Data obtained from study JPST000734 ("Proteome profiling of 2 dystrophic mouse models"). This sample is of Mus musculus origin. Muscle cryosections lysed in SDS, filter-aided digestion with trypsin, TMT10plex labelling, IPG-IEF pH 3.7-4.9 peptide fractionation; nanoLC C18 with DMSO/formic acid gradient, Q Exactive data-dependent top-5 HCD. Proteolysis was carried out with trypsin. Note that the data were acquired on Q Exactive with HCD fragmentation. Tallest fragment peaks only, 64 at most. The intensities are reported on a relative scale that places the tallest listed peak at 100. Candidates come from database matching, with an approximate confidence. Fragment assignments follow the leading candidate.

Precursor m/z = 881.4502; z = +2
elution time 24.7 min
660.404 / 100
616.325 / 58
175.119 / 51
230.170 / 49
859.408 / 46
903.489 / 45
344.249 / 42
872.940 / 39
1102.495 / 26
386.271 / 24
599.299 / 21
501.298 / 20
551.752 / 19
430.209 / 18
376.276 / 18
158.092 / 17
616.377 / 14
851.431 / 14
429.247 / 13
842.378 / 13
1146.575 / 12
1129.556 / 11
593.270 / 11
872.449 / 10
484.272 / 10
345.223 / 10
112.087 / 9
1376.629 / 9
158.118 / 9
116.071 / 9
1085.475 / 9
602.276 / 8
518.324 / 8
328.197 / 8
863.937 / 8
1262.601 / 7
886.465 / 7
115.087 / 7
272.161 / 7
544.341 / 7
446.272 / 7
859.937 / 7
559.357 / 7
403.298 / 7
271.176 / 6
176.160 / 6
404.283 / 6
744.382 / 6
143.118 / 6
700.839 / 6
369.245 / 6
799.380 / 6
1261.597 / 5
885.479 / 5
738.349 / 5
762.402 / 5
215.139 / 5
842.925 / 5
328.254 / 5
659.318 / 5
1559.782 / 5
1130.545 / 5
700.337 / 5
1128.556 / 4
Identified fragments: y1 at 175.119, y3 at 345.223, y4 at 446.272, y5 at 559.357, y6 at 660.404, y8 at 903.489, y10 at 1146.575, y11 at 1261.597, y12 at 1376.629, b1 at 386.271, b2 at 501.298, b3 at 616.325, b4 at 744.382, b5 at 859.408, b7 at 1102.495, b7++ at 551.752, b8++ at 602.276, y1-NH3 at 158.092, y2-NH3 at 271.176, y3-NH3 at 328.197, y4-NH3 at 429.247, y8-H2O at 885.479, y8-NH3 at 886.465, y10-H2O at 1128.556, y10-NH3 at 1129.556, b2-NH3 at 484.272, b3-NH3 at 599.299, b5-NH3 at 842.378, b7-NH3 at 1085.475, b8-H2O++ at 593.270, b10-H2O++ at 700.337, p-H2O++ at 872.449, p-NH3++ at 872.940, TI internal at 215.139, ITG internal at 272.161, imm R-NH3 at 112.087, intact tag at 230.170, b10-H2O++ isotope at 700.839, y11 isotope at 1262.601
Ranking: {"(+229.16)-RN(+0.98)DQDQDTITGLR": "very high"}
Calculated mass: 1760.8856 Da
Precursor mass error: +0.1 ppm
Explained intensity: 76%
Bond coverage: 10 of 12
Measured neutral mass: 1760.886 Da
Residues whose order the peaks leave open: Q6-D7, G11-L12